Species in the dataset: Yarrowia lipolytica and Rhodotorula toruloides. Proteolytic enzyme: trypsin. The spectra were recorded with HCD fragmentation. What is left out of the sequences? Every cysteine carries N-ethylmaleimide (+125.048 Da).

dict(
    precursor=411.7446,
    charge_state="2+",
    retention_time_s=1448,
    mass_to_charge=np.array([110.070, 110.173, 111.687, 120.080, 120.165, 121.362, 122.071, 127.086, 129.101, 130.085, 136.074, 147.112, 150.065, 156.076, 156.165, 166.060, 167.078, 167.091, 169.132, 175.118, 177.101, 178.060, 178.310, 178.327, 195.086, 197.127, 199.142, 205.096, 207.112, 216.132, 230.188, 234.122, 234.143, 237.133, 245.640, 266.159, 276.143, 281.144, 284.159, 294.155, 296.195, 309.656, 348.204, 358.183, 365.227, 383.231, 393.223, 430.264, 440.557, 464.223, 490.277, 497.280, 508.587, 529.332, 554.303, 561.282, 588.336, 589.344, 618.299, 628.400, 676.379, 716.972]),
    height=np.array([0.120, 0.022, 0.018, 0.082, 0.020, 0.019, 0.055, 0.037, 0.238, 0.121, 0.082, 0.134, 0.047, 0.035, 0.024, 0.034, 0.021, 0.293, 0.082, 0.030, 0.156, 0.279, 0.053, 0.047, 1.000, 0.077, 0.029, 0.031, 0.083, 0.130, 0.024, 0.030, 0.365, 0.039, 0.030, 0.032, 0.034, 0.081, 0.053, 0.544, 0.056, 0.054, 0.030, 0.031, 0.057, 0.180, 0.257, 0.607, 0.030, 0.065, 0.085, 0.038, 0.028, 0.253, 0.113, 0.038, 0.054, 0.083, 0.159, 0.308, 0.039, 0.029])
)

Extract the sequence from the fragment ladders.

The precursor appears at m/z 411.7446 with charge 2+; its neutral mass is 821.475 Da.

y ladder (C-terminus first), start = water + proton (19.018):
y1 147.112: +128.094 = K
y2 234.143: +87.031 = S
y4 430.264: +196.121 = a gap that could be P + V
y5 529.332: +99.068 = V
y6 628.400: +99.068 = V
What is left from the last y ion to MH+: 194.08 = a gap that could be G + H

The b-ion series, read from the N-terminus, with a start of 1.007 (one proton):
b2 195.086: +194.079 = a gap that could be G + H
b3 294.155: +99.069 = V
b4 393.223: +99.068 = V
b5 490.277: +97.054 = P
b6 589.344: +99.067 = V
b7 676.379: +87.035 = S
Gap between the last b ion and the whole peptide (MH+, less water): 128.09 = K

Combined: [gap 194.079]VVPVSK. These steps give only the mass of each gap.

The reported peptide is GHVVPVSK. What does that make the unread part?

The gap of 194.079 is GH, calculated 194.080.
Total: 821.476 Da calculated, 821.475 Da from the precursor.

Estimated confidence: 99%
Identified fragments: 110.070 -> immonium H | 129.101 -> y(1)-H2O | 130.085 -> y(1)-NH3 | 147.112 -> y(1) | 167.091 -> a(2) | 169.132 -> int VP-CO | 195.086 -> b(2) | 197.127 -> int VP | 199.142 -> int VV | 216.132 -> y(2)-H2O | 234.143 -> y(2) | 237.133 -> int HV | 245.640 -> b(5)^2+ | 266.159 -> a(3) | 276.143 -> b(3)-H2O | 284.159 -> int PVS | 294.155 -> b(3) | 296.195 -> int VVP | 365.227 -> a(4) | 383.231 -> y(7)^2+ | 393.223 -> b(4) | 430.264 -> y(4) | 490.277 -> b(5) | 529.332 -> y(5) | 589.344 -> b(6) | 628.400 -> y(6) | 676.379 -> b(7)